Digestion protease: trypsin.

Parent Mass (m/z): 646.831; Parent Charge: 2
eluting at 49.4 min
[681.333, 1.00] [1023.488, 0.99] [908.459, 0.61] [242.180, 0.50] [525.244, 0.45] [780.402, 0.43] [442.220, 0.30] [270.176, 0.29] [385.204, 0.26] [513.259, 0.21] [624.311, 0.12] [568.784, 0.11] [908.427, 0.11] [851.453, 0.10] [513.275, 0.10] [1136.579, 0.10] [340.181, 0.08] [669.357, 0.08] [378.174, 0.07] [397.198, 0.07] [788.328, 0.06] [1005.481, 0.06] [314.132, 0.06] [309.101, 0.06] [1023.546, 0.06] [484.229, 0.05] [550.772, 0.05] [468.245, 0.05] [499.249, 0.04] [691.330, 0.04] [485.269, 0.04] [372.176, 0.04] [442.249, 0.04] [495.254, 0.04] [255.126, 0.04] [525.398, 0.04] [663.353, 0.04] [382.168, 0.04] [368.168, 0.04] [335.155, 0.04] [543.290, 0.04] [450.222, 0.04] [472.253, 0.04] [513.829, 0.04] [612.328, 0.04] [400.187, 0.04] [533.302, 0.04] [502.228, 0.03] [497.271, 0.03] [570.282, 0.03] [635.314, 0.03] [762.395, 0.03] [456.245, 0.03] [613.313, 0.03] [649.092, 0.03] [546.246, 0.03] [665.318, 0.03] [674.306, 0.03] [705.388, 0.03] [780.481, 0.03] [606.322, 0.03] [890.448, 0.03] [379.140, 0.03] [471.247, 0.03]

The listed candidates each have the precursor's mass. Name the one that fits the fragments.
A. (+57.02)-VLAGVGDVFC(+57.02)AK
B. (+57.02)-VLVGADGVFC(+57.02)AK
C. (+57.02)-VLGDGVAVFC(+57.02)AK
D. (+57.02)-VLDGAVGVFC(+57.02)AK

D, that is, (+57.02)-VLDGAVGVFC(+57.02)AK. A count of matched b and y ions gives 7 for A, 9 for B, 9 for C and 14 for D.

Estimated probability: 0.85
Ions assigned: a2 = 242.18, b2 = 270.18, y3 = 378.17, int FC(+57.02)A = 379.14, b3 = 385.20, b4 = 442.22, a5 = 485.27, b5-18 = 495.25, b5 = 513.26, y4 = 525.24, y11(2+) = 568.78, b6 = 612.33, y5 = 624.31, b7 = 669.36, y6 = 681.33, y7 = 780.40, y8 = 851.45, y9 = 908.46, y10-18 = 1005.48, y10 = 1023.49, y11 = 1136.58